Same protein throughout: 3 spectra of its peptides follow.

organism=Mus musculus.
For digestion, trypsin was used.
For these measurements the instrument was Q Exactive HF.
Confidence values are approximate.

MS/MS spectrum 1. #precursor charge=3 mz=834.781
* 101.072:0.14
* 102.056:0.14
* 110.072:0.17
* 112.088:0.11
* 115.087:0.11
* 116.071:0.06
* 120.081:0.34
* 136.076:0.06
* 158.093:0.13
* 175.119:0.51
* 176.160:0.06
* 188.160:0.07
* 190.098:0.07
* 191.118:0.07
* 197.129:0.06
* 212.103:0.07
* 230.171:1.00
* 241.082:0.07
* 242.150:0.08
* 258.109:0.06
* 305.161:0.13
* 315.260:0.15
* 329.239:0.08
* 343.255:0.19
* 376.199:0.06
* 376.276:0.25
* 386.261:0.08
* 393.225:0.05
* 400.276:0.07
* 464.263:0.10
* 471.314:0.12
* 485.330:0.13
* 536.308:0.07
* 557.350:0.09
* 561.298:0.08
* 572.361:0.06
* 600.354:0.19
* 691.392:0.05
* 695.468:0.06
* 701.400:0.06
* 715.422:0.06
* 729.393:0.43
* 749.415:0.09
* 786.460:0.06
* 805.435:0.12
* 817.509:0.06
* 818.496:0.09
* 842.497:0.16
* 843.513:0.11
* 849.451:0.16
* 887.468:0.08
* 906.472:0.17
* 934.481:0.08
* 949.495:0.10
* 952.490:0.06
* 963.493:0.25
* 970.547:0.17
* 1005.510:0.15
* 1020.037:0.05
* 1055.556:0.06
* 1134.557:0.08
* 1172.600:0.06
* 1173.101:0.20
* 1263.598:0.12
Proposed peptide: [TMT6plex]-LQEEIQLREEAENNLAAFR
Estimated probability: 99%
Marked peaks:
| m/z | ion |
|---|---|
| 175.119 | y1 |
| 393.225 | y3 |
| 464.263 | y4 |
| 691.392 | y6 |
| 805.435 | y7 |
| 934.481 | y8 |
| 1005.510 | y9 |
| 1134.557 | y10 |
| 1263.598 | y11 |
| 887.468 | y15^2+ |
| 343.255 | b1 |
| 471.314 | b2 |
| 600.354 | b3 |
| 729.393 | b4 |
| 970.547 | b6 |
| 749.415 | b10^2+ |
| 849.451 | b12^2+ |
| 906.472 | b13^2+ |
| 963.493 | b14^2+ |
| 1020.037 | b15^2+ |
| 1055.556 | b16^2+ |
| 158.093 | y1-NH3 |
| 305.161 | y2-NH3 |
| 376.199 | y3-NH3 |
| 315.260 | a1 |
| 572.361 | a3 |
| 701.400 | a4 |
| 242.150 | int(IQ) |
| 258.109 | int(QE) |
| 101.072 | imm. Q |
| 102.056 | imm. E |
| 112.088 | imm. R-NH3 |
| 120.081 | imm. F |
| 230.171 | cleaved tag |

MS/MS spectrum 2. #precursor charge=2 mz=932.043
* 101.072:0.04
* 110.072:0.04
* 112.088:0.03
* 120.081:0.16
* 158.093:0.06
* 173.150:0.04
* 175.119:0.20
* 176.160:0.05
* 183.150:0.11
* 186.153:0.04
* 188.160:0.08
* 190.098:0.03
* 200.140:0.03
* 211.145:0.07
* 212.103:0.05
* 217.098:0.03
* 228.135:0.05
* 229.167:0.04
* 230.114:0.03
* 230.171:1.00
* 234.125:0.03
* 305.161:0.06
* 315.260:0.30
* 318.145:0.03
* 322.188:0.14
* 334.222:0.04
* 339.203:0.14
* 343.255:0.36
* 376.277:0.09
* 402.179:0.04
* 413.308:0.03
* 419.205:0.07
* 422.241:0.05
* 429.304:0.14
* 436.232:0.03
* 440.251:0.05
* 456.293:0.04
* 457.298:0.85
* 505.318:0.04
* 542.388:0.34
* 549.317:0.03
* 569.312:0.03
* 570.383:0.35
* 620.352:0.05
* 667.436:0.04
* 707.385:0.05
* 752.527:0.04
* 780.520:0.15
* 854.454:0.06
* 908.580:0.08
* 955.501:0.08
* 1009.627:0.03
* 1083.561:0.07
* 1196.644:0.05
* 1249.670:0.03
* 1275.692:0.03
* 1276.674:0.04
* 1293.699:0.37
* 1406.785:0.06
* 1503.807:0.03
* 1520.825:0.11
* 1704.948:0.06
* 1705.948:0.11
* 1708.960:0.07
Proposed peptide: [TMT6plex]-INLPIQTFSALNFR
Estimated probability: 99%
Marked peaks:
| m/z | ion |
|---|---|
| 175.119 | y1 |
| 322.188 | y2 |
| 436.232 | y3 |
| 549.317 | y4 |
| 620.352 | y5 |
| 707.385 | y6 |
| 854.454 | y7 |
| 955.501 | y8 |
| 1083.561 | y9 |
| 1196.644 | y10 |
| 1293.699 | y11 |
| 1406.785 | y12 |
| 1520.825 | y13 |
| 343.255 | b1 |
| 457.298 | b2 |
| 570.383 | b3 |
| 667.436 | b4 |
| 780.520 | b5 |
| 908.580 | b6 |
| 1009.627 | b7 |
| 158.093 | y1-NH3 |
| 305.161 | y2-NH3 |
| 419.205 | y3-NH3 |
| 1275.692 | y11-H2O |
| 1276.674 | y11-NH3 |
| 1503.807 | y13-NH3 |
| 315.260 | a1 |
| 429.304 | a2 |
| 542.388 | a3 |
| 752.527 | a5 |
| 183.150 | int(LP-CO) |
| 200.140 | int(NL-CO) |
| 211.145 | int(LP) |
| 212.103 | int(QT-H2O) |
| 228.135 | int(NL) |
| 230.114 | int(QT) |
| 339.203 | int(PIQ) |
| 440.251 | int(PIQT) |
| 101.072 | imm. Q |
| 112.088 | imm. R-NH3 |
| 120.081 | imm. F |
| 230.171 | cleaved tag |

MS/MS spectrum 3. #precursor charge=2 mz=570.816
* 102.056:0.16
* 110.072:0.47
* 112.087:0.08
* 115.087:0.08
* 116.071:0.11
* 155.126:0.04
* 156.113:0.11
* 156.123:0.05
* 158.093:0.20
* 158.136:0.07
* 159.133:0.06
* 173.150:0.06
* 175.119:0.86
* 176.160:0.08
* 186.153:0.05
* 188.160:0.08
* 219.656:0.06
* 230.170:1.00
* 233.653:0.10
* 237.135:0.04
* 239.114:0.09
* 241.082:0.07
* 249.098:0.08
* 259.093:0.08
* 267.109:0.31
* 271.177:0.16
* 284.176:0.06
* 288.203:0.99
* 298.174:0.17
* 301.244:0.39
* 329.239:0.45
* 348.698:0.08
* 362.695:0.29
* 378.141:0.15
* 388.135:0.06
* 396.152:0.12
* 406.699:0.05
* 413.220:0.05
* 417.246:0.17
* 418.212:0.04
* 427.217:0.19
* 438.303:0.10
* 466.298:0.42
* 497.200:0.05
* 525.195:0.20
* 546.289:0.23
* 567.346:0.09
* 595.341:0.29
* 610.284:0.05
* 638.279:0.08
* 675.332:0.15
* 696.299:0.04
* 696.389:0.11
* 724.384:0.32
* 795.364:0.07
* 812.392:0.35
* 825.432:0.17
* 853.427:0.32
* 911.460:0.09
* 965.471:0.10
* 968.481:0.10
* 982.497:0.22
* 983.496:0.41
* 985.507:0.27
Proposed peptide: [TMT6plex]-VHEEEIR
Estimated probability: 99%
Marked peaks:
| m/z | ion |
|---|---|
| 175.119 | y1 |
| 288.203 | y2 |
| 417.246 | y3 |
| 546.289 | y4 |
| 675.332 | y5 |
| 812.392 | y6 |
| 406.699 | y6^2+ |
| 329.239 | b1 |
| 466.298 | b2 |
| 595.341 | b3 |
| 724.384 | b4 |
| 362.695 | b4^2+ |
| 853.427 | b5 |
| 427.217 | b5^2+ |
| 158.093 | y1-NH3 |
| 271.177 | y2-NH3 |
| 795.364 | y6-NH3 |
| 418.212 | b5-H2O^2+ |
| 301.244 | a1 |
| 438.303 | a2 |
| 567.346 | a3 |
| 696.389 | a4 |
| 825.432 | a5 |
| 239.114 | int(HE-CO) |
| 241.082 | int(EE-H2O) |
| 249.098 | int(HE-H2O) |
| 259.093 | int(EE) |
| 267.109 | int(HE) |
| 378.141 | int(HEE-H2O) |
| 388.135 | int(EEE) |
| 396.152 | int(HEE) |
| 525.195 | int(HEEE) |
| 102.056 | imm. E |
| 110.072 | imm. H |
| 112.087 | imm. R-NH3 |
| 230.170 | cleaved tag |

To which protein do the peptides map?
Desmin (Des, P31001).

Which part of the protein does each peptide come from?
LQEEIQLREEAENNLAAFR (193-211), VHEEEIR (241-247), INLPIQTFSALNFR (415-428).

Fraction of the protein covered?
Coverage 9% (40/469 residues).